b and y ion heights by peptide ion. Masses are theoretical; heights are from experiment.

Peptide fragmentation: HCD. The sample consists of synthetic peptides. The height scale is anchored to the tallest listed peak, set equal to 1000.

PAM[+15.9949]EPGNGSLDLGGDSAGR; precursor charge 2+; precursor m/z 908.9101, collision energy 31
(169.097; 226) b(2);
(175.119; 135) y(1);
(232.140; 86) y(2);
(303.178; 49) y(3);
(316.133; 487) b(3);
(390.210; 346) y(4);
(445.175; 430) b(4);
(505.237; 44) y(5);
(542.228; 21) b(5);
(562.258; 58) y(6);
(599.249; 44) b(6);
(619.279; 227) y(7);
(686.826; 507) y(15) 2+;
(713.292; 59) b(7);
(732.363; 405) y(8);
(751.348; 28) y(16) 2+;
(770.314; 3) b(8);
(824.865; 45) y(17) 2+;
(847.390; 265) y(9);
(857.346; 12) b(9);
(860.384; 10) y(18) 2+;
(960.474; 116) y(10);
(970.430; 9) b(10);
(1047.506; 58) y(11);
(1085.457; 70) b(11);
(1104.528; 240) y(12);
(1198.541; 17) b(12);
(1218.571; 29) y(13);
(1255.562; 11) b(13);
(1275.592; 105) y(14);
(1312.584; 19) b(14);
(1372.645; 1000) y(15);
(1501.688; 58) y(16);
(1585.680; 21) b(17)

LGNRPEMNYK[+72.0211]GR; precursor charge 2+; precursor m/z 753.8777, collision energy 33
(171.113; 41) b(2);
(175.119; 270) y(1);
(232.140; 84) y(2);
(441.257; 288) b(4);
(533.753; 59) y(8) 2+;
(595.320; 57) y(4);
(667.352; 132) b(6);
(709.363; 64) y(5);
(840.403; 198) y(6);
(912.436; 131) b(8);
(969.446; 86) y(7);
(1066.499; 1000) y(8);
(1075.499; 198) b(9);
(1275.615; 124) b(10);
(1332.636; 111) b(11)

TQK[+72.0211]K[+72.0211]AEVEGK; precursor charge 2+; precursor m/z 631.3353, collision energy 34
(147.113; 609) y(1);
(204.134; 861) y(2);
(230.114; 640) b(2);
(333.177; 464) y(3);
(416.724; 48) y(7) 2+;
(430.230; 447) b(3);
(432.245; 421) y(4);
(516.782; 327) y(8) 2+;
(558.283; 80) b(9) 2+;
(561.288; 387) y(5);
(630.346; 55) b(4);
(632.325; 943) y(6);
(701.383; 140) b(5);
(832.441; 998) y(7);
(1032.557; 1000) y(8);
(1058.536; 71) b(8)

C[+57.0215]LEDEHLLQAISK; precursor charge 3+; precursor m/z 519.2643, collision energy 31
(147.113; 555) y(1);
(234.145; 893) y(2);
(274.122; 408) b(2);
(347.229; 217) y(3);
(392.650; 92) b(6) 2+;
(418.266; 156) y(4);
(449.192; 73) b(7) 2+;
(518.192; 115) b(4);
(519.801; 771) y(9) 2+;
(546.325; 292) y(5);
(577.314; 600) y(10) 2+;
(641.836; 1000) y(11) 2+;
(659.409; 405) y(6);
(698.378; 167) y(12) 2+;
(772.493; 283) y(7);
(784.293; 26) b(6);
(1010.461; 58) b(8);
(1138.520; 45) b(9)

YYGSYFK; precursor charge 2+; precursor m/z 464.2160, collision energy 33
(147.113; 279) y(1);
(272.642; 45) y(4) 2+;
(294.181; 720) y(2);
(327.134; 66) b(2);
(457.245; 175) y(3);
(471.187; 43) b(4);
(544.277; 155) y(4);
(601.298; 1000) y(5);
(764.361; 622) y(6)

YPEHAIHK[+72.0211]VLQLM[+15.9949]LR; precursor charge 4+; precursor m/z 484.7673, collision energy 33
(175.119; 272) y(1);
(261.123; 44) b(2);
(274.665; 56) y(4) 2+;
(288.203; 357) y(2);
(350.179; 25) b(8) 3+;
(420.896; 23) b(10) 3+;
(424.706; 50) b(7) 2+;
(435.238; 496) y(3);
(524.764; 1000) b(8) 2+;
(527.225; 40) b(4);
(548.323; 449) y(4);
(574.298; 563) b(9) 2+;
(598.262; 50) b(5);
(630.840; 132) b(10) 2+;
(676.381; 161) y(5);
(694.870; 104) b(11) 2+;
(711.346; 90) b(6);
(789.465; 78) y(6);
(848.405; 236) b(7);
(1048.521; 48) b(8);
(1147.589; 60) b(9);
(1260.674; 23) b(10)